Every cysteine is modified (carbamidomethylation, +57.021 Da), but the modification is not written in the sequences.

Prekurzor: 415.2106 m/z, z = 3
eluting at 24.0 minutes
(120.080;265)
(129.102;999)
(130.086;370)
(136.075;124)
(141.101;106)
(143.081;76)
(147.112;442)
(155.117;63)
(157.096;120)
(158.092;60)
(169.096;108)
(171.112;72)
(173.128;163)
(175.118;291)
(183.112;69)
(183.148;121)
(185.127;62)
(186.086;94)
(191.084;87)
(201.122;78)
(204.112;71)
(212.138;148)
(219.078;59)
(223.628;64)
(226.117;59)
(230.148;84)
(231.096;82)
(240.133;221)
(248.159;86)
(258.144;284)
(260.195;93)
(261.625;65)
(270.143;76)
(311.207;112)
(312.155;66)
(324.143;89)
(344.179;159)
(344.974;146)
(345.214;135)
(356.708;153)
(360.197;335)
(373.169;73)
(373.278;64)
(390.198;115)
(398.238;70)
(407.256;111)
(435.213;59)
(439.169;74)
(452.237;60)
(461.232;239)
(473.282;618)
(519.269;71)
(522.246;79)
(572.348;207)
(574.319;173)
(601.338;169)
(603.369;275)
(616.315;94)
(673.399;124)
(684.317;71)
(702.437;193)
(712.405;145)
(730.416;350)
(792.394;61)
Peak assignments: y1-H2O (129.10); y1-NH3 (130.09); y1 (147.11); b2²⁺ (158.09); y2-H2O (258.14); b4-NH3²⁺ (261.63); b4²⁺ (270.14); y6-H2O²⁺ (344.18); y3-NH3 (373.17); y3 (390.20); b3-NH3 (435.21); b3 (452.24); y4 (461.23); b4-NH3 (522.25); y5 (574.32); y7 (792.39)
Likeliest peptide: KWHSMLANEK
How sure: 99%
Backbone bonds with an ion: 7 of 9; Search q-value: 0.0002; From protein: SPRY domain-containing protein 4 (Spryd4, Q91WK1); Position in protein: 130-139
Likely interfering peptide: VGTVLGQR, 2+, precursor 415.25. Ions: b2 (157.10); y1 (175.12); y3 (360.20); y4 (473.28); y5 (572.35); y6 (673.40); y7 (730.42)

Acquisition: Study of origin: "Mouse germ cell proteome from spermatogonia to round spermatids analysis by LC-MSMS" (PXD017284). Source species: Mus musculus. Sample conditions: material: male germ cells; fraction: fraction 4. Proteins were digested with trypsin. MS instrument: Q Exactive HF | fragmentation: HCD.